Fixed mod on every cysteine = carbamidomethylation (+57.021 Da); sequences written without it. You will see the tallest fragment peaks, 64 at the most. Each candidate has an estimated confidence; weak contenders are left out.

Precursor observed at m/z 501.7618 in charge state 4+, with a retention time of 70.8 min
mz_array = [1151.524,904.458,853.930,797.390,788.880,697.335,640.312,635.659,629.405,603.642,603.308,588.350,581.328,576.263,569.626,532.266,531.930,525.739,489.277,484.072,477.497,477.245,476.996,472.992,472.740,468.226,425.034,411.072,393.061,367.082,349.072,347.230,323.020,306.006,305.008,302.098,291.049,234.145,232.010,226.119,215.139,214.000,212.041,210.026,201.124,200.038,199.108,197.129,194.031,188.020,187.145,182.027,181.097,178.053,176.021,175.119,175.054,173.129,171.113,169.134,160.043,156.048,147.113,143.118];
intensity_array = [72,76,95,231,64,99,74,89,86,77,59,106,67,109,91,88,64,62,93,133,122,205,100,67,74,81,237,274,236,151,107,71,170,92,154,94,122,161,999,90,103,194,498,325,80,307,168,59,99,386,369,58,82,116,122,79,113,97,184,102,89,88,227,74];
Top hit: VPTISINKTDGCHAYLSK
Reliability: confident, 99%
Calculated monoisotopic mass: 2003.0146 Da; Precursor error: +1.7 ppm; Explained intensity: 27%; Backbone bonds with an ion: 13 of 17; Source protein: Adenylyl cyclase-associated protein 1 (CAP1, Q01518); Position in protein: 405-422; Residues the ladder does not order: S5-I6, G11-H13, A14-Y15
Identified fragments: {"147.113": "y(1) +K", "234.145": "y(2) +S", "347.230": "y(3) +L", "581.328": "y(5) +AY", "468.226": "y(8) 2+ +GCH", "525.739": "y(9) 2+ +D", "1151.524": "y(10) +T", "576.263": "y(10) 2+", "640.312": "y(11) 2+ +K", "697.335": "y(12) 2+ +N", "797.390": "y(14) 2+ +SI", "531.930": "y(14) 3+", "853.930": "y(15) 2+ +I", "569.626": "y(15) 3+", "904.458": "y(16) 2+ +T", "603.308": "y(16) 3+", "635.659": "y(17) 3+ +P", "476.996": "y(17) 4+", "197.129": "b(2) +VP", "788.880": "y(14)-NH3 2+", "169.134": "a(2)", "477.245": "y(17) 4+ M+1", "477.497": "y(17) 4+ M+2", "532.266": "y(14) 3+ M+1", "603.642": "y(16) 3+ M+1"}

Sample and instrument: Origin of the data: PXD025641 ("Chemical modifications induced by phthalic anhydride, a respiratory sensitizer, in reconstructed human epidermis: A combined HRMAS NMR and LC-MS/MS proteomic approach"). Sample origin: Homo sapiens. Sample details: material: reconstructed human epidermis. Proteolysis: trypsin. Mass spectrometer used: Q Exactive HF.